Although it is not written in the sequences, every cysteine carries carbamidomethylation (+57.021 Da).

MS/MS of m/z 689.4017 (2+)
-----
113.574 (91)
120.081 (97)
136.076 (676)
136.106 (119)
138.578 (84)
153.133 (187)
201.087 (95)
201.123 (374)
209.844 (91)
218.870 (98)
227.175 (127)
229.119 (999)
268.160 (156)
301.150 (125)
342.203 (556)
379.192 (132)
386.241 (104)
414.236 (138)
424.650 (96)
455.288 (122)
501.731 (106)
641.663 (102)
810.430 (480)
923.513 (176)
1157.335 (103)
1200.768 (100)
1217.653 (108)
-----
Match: DLILLGATAIEDK[Label:13C(6)]
ID confidence: 0.99
Mods: a heavy SILAC label on K13; Chemical formula: C55[13C]6H106N14O21; Precursor mass error: +2.2 ppm; Explained intensity: 63%; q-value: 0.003; Protein: Phospholipid-transporting ATPase IC (Atp8b1, Q148W0); Observed mass: 1376.789 Da; Residues whose order the peaks leave open: D1-L2, G6-E11
Assigned peaks:
-----
113.574 (91) unknown
120.081 (97) unknown
136.076 (676) unknown
136.106 (119) y1-NH3
138.578 (84) unknown
153.133 (187) y1
201.087 (95) unknown
201.123 (374) a2
209.844 (91) unknown
218.870 (98) unknown
227.175 (127) internal-LI
229.119 (999) b2
268.160 (156) y2
301.150 (125) internal-GATA
342.203 (556) b3
379.192 (132) y3-H2O
386.241 (104) unknown
414.236 (138) unknown
424.650 (96) unknown
455.288 (122) b4
501.731 (106) unknown
641.663 (102) unknown
810.430 (480) y8
923.513 (176) y9
1157.335 (103) unknown
1200.768 (100) unknown
1217.653 (108) unknown
-----

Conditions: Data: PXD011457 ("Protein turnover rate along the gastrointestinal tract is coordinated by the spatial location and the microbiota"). Species of origin: Mus musculus. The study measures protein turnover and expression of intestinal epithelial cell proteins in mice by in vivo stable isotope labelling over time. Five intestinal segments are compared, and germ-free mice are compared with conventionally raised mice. Conditions of this sample: treatment: germ-free. The proteins were cleaved with trypsin. Fragmentation: HCD.